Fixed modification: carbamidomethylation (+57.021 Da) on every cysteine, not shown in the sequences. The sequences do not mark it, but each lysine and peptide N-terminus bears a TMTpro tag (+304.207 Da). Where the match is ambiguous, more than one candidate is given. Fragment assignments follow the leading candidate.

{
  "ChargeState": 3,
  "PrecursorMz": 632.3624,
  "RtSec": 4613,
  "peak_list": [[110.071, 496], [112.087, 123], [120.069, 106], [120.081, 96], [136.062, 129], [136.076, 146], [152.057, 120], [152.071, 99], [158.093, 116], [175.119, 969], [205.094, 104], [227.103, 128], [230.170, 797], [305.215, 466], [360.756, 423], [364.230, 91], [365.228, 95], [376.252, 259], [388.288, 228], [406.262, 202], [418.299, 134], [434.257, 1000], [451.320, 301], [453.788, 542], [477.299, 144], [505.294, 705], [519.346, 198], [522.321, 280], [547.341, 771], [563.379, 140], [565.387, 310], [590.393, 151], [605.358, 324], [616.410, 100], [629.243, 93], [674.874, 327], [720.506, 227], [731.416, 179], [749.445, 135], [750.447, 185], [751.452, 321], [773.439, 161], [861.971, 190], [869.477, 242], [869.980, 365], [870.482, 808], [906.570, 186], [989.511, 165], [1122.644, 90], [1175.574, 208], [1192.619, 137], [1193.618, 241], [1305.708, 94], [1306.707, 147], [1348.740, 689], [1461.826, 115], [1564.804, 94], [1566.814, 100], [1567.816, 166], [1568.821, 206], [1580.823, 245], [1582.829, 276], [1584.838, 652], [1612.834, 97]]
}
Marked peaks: 175.119 y1 | 720.506 y3 | 360.756 y3(2+) | 906.570 y5 | 453.788 y5(2+) | 1122.644 y7 | 1348.740 y9 | 674.874 y9(2+) | 1461.826 y10 | 731.416 y10(2+) | 434.257 b1 | 547.341 b2 | 773.439 b4 | 989.511 b6 | 1175.574 b8 | 158.093 y1-NH3 | 590.393 y2-NH3 | 406.262 a1 | 519.346 a2 | 629.243 internal PETDAD | 112.087 imm(R-NH3) | 305.215 whole tag
Sequence: ELPETDADLKR
Match probability: 99%
Could also be: -
Modified residues: only the fixed ones | Calculated mass: 1894.0657 Da | Mass error: -0.2 ppm | Share of listed intensity explained: 42%

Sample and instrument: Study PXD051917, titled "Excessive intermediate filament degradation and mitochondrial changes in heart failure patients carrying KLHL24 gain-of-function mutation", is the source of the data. The biological source of the sample is Homo sapiens. For digestion, trypsin was used. Instrument: Orbitrap Exploris 480, HCD.